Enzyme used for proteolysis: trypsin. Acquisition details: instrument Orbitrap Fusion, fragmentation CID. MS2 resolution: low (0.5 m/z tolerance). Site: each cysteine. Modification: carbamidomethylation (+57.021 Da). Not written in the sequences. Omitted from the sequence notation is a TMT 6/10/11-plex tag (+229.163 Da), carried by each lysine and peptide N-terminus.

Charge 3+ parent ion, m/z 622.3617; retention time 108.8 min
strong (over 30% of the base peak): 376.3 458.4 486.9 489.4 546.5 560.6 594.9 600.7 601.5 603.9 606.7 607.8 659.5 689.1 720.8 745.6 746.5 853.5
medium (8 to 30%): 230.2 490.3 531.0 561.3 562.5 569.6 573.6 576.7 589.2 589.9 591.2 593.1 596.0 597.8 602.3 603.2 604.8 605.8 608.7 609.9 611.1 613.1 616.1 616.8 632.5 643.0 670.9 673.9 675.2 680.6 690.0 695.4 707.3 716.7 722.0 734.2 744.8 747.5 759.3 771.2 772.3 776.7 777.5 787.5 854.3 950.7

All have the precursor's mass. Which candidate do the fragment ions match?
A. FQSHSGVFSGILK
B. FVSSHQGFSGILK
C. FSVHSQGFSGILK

B; FVSSHQGFSGILK.

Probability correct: 99%
Fragment annotation: 376.3 is y1 | 458.4 is b6^2 | 486.9 is b7^2 | 489.4 is y2 | 490.3 is y2 13C | 560.6 is b8^2 | 602.3 is y3 | 603.9 is b9^2 | 632.5 is b10^2 | 659.5 is y4 | 689.1 is b11^2 | 695.4 is y11^2 | 745.6 is b12^2 | 746.5 is y5 | 747.5 is y5 13C | 787.5 is b5 | 950.7 is y7